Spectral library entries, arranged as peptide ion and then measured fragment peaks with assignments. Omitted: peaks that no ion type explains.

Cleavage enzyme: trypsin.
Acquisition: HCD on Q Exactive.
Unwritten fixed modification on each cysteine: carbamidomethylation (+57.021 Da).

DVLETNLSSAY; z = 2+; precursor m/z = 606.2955
(131.081 62) [SA-CO internal]
(136.076 682) [imm(Y)]
(159.076 77) [SA internal]
(173.128 96) [LS-CO internal]
(182.081 999) [y1]
(187.107 820) [a2]
(201.123 85) [LS internal]
(215.102 461) [b2]
(215.138 82) [LE-CO internal]
(216.098 134) [TN internal]
(228.134 63) [NL internal]
(243.133 210) [LE internal]
(253.118 263) [y2]
(328.186 124) [b3]
(329.183 91) [TNL internal]
(457.227 82) [b4]
(458.227 102) [LETN internal]
(540.264 63) [y5]
(785.396 118) [b7]
ID confidence: 99%

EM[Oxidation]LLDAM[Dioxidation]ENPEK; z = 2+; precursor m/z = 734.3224
(129.102 91) [y1-H2O]
(130.086 53) [y1-NH3]
(147.112 123) [y1]
(199.107 50) [PE-CO internal]
(213.087 185) [b2-CH4SO]
(227.103 119) [PE internal]
(258.145 48) [y2-H2O]
(259.074 999) [b2-H2O]
(261.124 51) [M[Oxidation]L internal]
(276.154 48) [y2]
(277.085 447) [b2]
(293.079 47) [M[Dioxidation]E internal]
(326.169 74) [b3-CH4SO]
(342.201 62) [LLD internal]
(350.100 94) [DAM[Dioxidation] internal]
(355.199 72) [y3-H2O]
(372.157 537) [b3-H2O]
(373.207 531) [y3]
(390.167 197) [b3]
(407.120 51) [M[Dioxidation]EN internal]
(470.222 56) [y4-NH3]
(485.241 53) [b4-H2O]
(487.249 174) [y4]
(616.293 102) [y5]
(779.321 123) [y6]
(850.359 337) [y7]
(965.385 749) [y8]
(1078.472 353) [y9]
(1191.555 268) [y10]
ID confidence: 90%

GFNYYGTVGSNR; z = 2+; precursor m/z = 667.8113
(120.081 241) [imm(F)]
(136.076 289) [imm(Y)]
(175.119 148) [y1]
(177.102 442) [a2]
(205.097 334) [b2]
(250.118 268) [NY-CO internal]
(272.134 52) [y2-NH3]
(278.115 91) [NY internal]
(291.145 50) [a3]
(319.139 325) [b3]
(433.215 301) [y4]
(454.209 91) [a4]
(482.201 58) [b4]
(532.283 180) [y5]
(633.334 137) [y6]
(672.345 98) [y7-H2O]
(673.327 58) [y7-NH3]
(690.351 999) [y7]
(853.416 804) [y8]
(1016.477 220) [y9]
(1130.513 86) [y10]
ID confidence: 99%

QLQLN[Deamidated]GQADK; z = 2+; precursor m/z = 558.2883
(129.102 262) [y1-H2O]
(130.086 195) [y1-NH3]
(147.113 330) [y1]
(214.154 532) [a2]
(224.139 347) [b2-H2O]
(225.123 331) [b2-NH3]
(242.149 248) [b2]
(262.139 261) [y2]
(301.113 128) [N[Deamidated]GQ internal]
(333.176 268) [y3]
(352.197 273) [b3-H2O]
(353.181 629) [b3-NH3]
(465.281 113) [b4-H2O]
(518.256 471) [y5]
(549.281 211) [p-H2O(2+)]
(616.260 129) [y6-NH3]
(633.283 999) [y6]
(746.366 466) [y7]
(857.398 347) [y8-NH3]
(874.428 118) [y8]
ID confidence: 99%